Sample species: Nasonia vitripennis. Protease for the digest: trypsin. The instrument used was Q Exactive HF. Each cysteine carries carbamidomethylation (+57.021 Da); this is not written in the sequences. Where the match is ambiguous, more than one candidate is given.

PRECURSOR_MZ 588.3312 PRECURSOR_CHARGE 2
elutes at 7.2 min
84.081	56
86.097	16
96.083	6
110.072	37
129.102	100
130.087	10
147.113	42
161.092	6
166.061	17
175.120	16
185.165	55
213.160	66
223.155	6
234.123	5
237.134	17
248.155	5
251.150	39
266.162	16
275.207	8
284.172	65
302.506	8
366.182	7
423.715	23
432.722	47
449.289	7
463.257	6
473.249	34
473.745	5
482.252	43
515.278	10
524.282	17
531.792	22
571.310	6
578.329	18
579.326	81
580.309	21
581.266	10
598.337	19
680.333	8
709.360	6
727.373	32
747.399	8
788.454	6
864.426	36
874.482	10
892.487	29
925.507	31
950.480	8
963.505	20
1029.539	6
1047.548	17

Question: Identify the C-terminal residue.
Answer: Lysine [K].

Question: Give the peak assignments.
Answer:
y1	147.11
y2	284.17
y5	598.34
y6	727.37
y7	864.43
y7(2+)	432.72
y8	963.51
y8(2+)	482.25
y9(2+)	531.79
b2	213.16
b4	449.29
b5	578.33
b8	892.49
b9	1029.54
b9(2+)	515.28
y1-H2O	129.10
y1-NH3	130.09
y2-H2O	266.16
y6-H2O	709.36
y7-H2O(2+)	423.72
y8-H2O(2+)	473.25
y8-NH3(2+)	473.75
b8-H2O	874.48
a2	185.17
prec-H2O(2+)	579.33
int. VH	237.13
K-NH3 immonium	84.08
L/I immonium	86.10
H immonium	110.07

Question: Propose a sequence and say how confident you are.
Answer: LVVHEAKDHK
Confidence in the match: firm